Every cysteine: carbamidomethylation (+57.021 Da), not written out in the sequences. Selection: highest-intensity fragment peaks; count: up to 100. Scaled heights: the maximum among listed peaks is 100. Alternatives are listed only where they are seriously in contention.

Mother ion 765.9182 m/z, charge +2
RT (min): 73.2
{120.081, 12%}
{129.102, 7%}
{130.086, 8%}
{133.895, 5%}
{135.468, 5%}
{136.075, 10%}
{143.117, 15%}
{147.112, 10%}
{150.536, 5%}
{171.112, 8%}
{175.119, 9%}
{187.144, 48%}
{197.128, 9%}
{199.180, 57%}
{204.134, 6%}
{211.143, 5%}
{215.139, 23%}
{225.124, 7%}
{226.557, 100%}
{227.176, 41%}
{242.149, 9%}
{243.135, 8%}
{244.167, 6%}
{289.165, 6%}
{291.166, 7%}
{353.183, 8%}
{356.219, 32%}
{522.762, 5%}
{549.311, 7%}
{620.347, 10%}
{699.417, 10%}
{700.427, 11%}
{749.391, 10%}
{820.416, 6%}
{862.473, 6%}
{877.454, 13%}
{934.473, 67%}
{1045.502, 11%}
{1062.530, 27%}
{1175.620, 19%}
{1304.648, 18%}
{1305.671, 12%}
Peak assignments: 175.119 y1+; 289.165 y2+; 549.311 y4+; 620.347 y5+; 749.391 y6+; 820.416 y7+; 877.454 y8+; 934.473 y9+; 1062.530 y10+; 1175.620 y11+; 1304.648 y12+; 227.176 b2+; 356.219 b3+; 1045.502 y10-NH3+; 522.762 y10-H2O++; 199.180 a2+; 215.139 int(IE-CO); 225.124 int(IE-H2O); 242.149 int(LQ); 243.135 int(IE); 120.081 imm. F
Potential peptides:
  LIELQGGAEAFINR [0.99]
PTMs: none
Formula: C68H111N19O21
Explained intensity: 57%
Bonds covered: 11 of 13
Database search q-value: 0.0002
Precursor neutral mass: 1529.822 Da
Order not shown by the fragments: F11-I12

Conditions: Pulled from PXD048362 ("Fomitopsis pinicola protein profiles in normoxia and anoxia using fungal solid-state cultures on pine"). The sample material stems from Fomitopsis pinicola. The proteins underwent trypsin digestion. Instrument of acquisition: Orbitrap Exploris 480.